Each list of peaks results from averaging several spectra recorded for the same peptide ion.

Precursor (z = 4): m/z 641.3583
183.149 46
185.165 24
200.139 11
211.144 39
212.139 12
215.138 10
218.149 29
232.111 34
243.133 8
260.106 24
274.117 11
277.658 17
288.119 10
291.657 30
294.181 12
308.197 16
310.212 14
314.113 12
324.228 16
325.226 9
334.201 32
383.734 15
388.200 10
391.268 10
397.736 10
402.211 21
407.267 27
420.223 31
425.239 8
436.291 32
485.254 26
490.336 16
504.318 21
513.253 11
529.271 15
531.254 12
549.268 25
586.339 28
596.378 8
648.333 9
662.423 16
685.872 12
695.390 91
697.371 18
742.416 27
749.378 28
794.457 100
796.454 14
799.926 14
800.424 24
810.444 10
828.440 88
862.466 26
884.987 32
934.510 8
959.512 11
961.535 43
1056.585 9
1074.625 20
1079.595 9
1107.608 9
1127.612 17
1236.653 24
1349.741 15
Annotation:
PI-CO internal 183.149
y2-H2O 200.139
PI internal 211.144
IT internal 215.138
y2 218.149
a2 232.111
b4++ 243.133
b2 260.106
W[+15.9949]A internal 274.117
b5++ 291.657
PPI internal 308.197
PIV internal 310.212
VKP internal 325.226
b3 388.200
b7++ 397.736
y3-H2O 402.211
PPIV internal 407.267
y3 420.223
KPPI internal 436.291
b4 485.254
y4-H2O 531.254
y4 549.268
y5 648.333
y12++ 685.872
b6 695.390
y13++ 742.416
y6 749.378
b7 794.457
y14++ 799.926
y14++ M+1 800.424
y15++ 828.440
y7 862.466
y16++ 884.987
y17++ 934.510
y8 959.512
b10 1079.595
y10 1127.612
Interpretation: C[+57.0215]VKPPIVIGDISRPAPITVEW[+15.9949]AK - firm
Modified residues: carbamidomethylation on C1 and oxidation on W21; Backbone bonds with an ion: 18 of 22; Source protein: 5-methyltetrahydropteroyltriglutamate--homocysteine methyltransferase (metE, P25665); Protein positions: 516-538; Taxon: Escherichia coli

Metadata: The origin of the sample is Escherichia coli. Fragmented using HCD.